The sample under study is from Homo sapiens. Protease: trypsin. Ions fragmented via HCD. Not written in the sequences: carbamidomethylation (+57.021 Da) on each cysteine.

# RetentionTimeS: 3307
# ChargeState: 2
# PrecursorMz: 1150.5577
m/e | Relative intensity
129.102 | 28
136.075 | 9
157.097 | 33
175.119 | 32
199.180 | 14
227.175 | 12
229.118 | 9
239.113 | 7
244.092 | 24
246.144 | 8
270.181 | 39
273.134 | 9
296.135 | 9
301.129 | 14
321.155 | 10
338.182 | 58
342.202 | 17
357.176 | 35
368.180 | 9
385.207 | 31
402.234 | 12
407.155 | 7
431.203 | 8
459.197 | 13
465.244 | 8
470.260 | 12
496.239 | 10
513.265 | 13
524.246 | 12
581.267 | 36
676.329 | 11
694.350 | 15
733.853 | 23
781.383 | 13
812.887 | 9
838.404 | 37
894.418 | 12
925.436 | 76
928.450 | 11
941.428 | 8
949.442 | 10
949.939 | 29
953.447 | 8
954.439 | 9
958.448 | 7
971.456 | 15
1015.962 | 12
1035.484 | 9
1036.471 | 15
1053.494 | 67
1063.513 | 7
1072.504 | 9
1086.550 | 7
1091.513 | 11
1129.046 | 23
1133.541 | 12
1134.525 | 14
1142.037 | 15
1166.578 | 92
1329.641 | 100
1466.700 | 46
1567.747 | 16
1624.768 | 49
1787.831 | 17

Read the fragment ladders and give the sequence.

The precursor sits at m/z 1150.5577 with charge 2+, so the neutral mass is 2299.101 Da.

Stepping through the y ions from the C-terminus, beginning from water plus a proton (19.018):
y1 175.119: +156.101 = R
y2 338.182: +163.063 = Y
y ion 524.246: +186.064 = a gap (could be W, or A + D, or E + G, in either order)
y ion 581.267: +57.021 = G
y ion 694.350: +113.083 = L/I
y ion 781.383: +87.033 = S
y ion 838.404: +57.021 = G
y ion 925.436: +87.032 = S
y ion 1053.494: +128.058 = Q
y ion 1166.578: +113.084 = L/I
y ion 1329.641: +163.063 = Y
y ion 1466.700: +137.059 = H
y ion 1567.747: +101.047 = T
y ion 1624.768: +57.021 = G
y ion 1787.831: +163.063 = Y
Subtracting the last y ion from MH+: 512.28 = a gap of unknown composition

b ions: N-terminus first, starting mass one proton (1.007):
b ion 157.097: +156.090 = a gap (could be R, or G + V, in either order)
b ion 270.181: +113.084 = L/I
b ion 385.207: +115.026 = D
b ion 513.265: +128.058 = Q
b ion 676.329: +163.064 = Y
b ion 971.456: +295.127 = a gap of unknown composition
b ion 1134.525: +163.069 = Y

Putting the steps together: [156.090]LDQYGTHYLQSGSLG[186.064]YR. This is not a full sequence. Any L could be I.

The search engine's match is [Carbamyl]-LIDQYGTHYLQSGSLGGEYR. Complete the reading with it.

Gap 156.090 -> [Carbamyl]-L (156.090)
Gap 186.064 -> GE (186.064)
The whole peptide comes to 2299.087 Da, against 2299.101 measured.

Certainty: very strong
Peaks accounted for:
a1: 129.102
Y immonium: 136.075
b1: 157.097
y1: 175.119
int(ID): 229.118
int(TH): 239.113
int(DQ): 244.092
b2: 270.181
int(HY-CO): 273.134
int(GTH): 296.135
int(HY): 301.129
y2-NH3: 321.155
y2: 338.182
int(IDQ): 357.176
b3: 385.207
int(DQY): 407.155
int(YGTH): 459.197
b4-NH3: 496.239
b4: 513.265
y4: 524.246
y5: 581.267
b5: 676.329
y6: 694.350
y13++: 733.853
y7: 781.383
y15++: 812.887
y8: 838.404
y16++: 894.418
y9: 925.436
y17-H2O++: 949.442
y17-NH3++: 949.939
b8-H2O: 953.447
b8-NH3: 954.439
y17++: 958.448
b8: 971.456
y18++: 1015.962
y10-H2O: 1035.484
y10-NH3: 1036.471
y10: 1053.494
y19++: 1072.504
b9: 1134.525
precursor-NH3++: 1142.037
y11: 1166.578
y12: 1329.641
y13: 1466.700
y14: 1567.747
y15: 1624.768
y16: 1787.831